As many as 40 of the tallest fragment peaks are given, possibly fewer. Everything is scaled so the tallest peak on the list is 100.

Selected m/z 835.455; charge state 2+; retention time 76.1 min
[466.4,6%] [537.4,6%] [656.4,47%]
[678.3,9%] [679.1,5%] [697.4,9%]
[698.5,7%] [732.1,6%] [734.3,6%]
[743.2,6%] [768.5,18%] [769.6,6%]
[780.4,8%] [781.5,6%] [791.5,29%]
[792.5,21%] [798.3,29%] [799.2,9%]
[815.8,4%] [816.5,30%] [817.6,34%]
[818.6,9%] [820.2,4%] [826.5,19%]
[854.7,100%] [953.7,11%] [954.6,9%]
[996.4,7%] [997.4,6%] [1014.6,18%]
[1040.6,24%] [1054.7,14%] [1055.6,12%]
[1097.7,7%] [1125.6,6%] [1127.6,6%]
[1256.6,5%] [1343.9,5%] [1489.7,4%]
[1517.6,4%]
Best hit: NVLDTSWPTPPPALR(+6.02), probability 90%
Modified residues: a heavy SILAC label on R15 | Chemical formula: C70[13C]6H118N20O22 | Matched intensity: 52% | Protein: Unconventional myosin-Ic (Myo1c, Q9WTI7) | Residues: 827-841 | Organism: Mus musculus | Precursor neutral mass: 1668.895 Da
Peaks accounted for: 656.4: y6 | 798.3: b7-H2O | 799.2: b7-H2O isotope | 816.5: b7 | 826.5: precursor-H2O++ | 854.7: y8 | 996.4: b9-H2O | 1014.6: b9 | 1040.6: y9 | 1127.6: y10 | 1343.9: y12 | 1489.7: b14

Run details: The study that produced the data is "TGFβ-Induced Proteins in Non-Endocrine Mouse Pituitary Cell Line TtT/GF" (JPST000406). The sample was sourced from Mus musculus. Sample conditions: strain: TtT/GF; material: cultured cells; silac mix: vehicle (light) and SB431542 TGFβ receptor I inhibitor (heavy); fraction: fraction 24. The sample was digested using trypsin. The mass spectrometer used for acquisition was LTQ Orbitrap. Low-resolution MS/MS; allow 0.5 m/z on fragment masses.